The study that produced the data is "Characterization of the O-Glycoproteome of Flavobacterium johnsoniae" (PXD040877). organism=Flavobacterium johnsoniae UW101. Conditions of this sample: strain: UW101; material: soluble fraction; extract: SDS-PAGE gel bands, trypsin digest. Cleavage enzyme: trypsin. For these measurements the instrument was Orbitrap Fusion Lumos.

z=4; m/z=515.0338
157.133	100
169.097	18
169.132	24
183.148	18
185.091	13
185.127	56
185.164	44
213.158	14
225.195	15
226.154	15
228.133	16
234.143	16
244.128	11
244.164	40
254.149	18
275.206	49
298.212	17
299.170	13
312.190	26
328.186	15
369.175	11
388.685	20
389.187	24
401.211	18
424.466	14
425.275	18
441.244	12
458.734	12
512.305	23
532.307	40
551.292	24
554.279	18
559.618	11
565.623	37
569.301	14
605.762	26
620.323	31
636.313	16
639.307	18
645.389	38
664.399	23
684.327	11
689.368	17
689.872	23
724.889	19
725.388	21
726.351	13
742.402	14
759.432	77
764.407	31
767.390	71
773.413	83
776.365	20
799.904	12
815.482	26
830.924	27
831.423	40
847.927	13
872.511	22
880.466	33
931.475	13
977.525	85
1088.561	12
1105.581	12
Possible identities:
#1 LAIVDPASGKQPLFTEDKK	99%
Modified residues: none; Chemical formula: C93H153N23O29; Calculated mass: 2056.1205 Da; Precursor mass error: -7.0 ppm; Matched intensity: 53%; Bond coverage: 12 of 18; From protein: asparagine synthase (glutamine-hydrolyzing) (Fjoh_2251, A5FHN9); Protein's organism: Flavobacterium johnsoniae; Order not fixed by the main ion series: L1-A2, S8-K10, T15-D17
Peaks accounted for:
275.206: y2
620.323: y5
767.390: y6
880.466: y7
977.525: y8
1105.581: y9
689.368: y12++
724.889: y13++
773.413: y14++
830.924: y15++
185.127: b2
298.212: b3
512.305: b5
1088.561: y9-NH3
764.407: y14-H2O++
157.133: a2
169.097: internal PA
185.164: internal IV-CO
213.158: internal IV
244.128: internal DK
328.186: internal IVD
401.211: internal SGKQ
441.244: internal PASGK
569.301: internal PASGKQ
689.872: y12++ M+1
725.388: y13++ M+1
831.423: y15++ M+1